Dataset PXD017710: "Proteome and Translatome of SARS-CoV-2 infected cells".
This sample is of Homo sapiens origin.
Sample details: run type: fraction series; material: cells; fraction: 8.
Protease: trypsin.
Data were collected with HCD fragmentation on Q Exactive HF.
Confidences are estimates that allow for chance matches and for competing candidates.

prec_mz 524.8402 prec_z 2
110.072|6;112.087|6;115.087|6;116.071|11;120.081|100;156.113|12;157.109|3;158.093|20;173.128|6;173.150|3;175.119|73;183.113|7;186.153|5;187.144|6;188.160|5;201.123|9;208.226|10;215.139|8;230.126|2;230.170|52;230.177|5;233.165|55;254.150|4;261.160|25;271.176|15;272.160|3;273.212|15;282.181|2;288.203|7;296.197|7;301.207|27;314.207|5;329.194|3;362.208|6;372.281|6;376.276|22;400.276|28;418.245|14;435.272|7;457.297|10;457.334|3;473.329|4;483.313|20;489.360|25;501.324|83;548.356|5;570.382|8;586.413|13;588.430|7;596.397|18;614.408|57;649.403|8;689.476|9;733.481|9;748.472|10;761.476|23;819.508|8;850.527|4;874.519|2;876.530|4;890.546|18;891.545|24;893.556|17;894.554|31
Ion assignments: y1+ +R 175.119 | y2+ +I 288.203 | y3+ +F 435.272 | y4+ +I 548.356 | y5+ +T 649.403 | y6+ +V 748.472 | b1+ +(tmt)-A 301.207 | b2+ +V 400.276 | b3+ +T 501.324 | b4+ +I 614.408 | b5+ +F 761.476 | y1-H2O+ 157.109 | y1-NH3+ 158.093 | y2-NH3+ 271.176 | y3-NH3+ 418.245 | b3-H2O+ 483.313 | b4-H2O+ 596.397 | a1+ 273.212 | a2+ 372.281 | a3+ 473.329 | a4+ 586.413 | a5+ 733.481 | internal VT-CO 173.128 | internal VT-H2O 183.113 | internal TI-CO 187.144 | internal VT 201.123 | internal TI 215.139 | internal IF-CO 233.165 | internal IF 261.160 | internal VTI-H2O 296.197 | internal VTI 314.207 | internal TIF 362.208 | imm. R-NH3 112.087 | imm. F 120.081 | cleaved tag 230.170
Matches:
  (tmt)-AVTIFIR, probability 95%
PTMs: a TMT 6/10/11-plex tag on the N-terminus | Formula: C47[13C]4H86N11[15N]O11 | Error: +1.4 ppm | Neutral mass: 1047.666 Da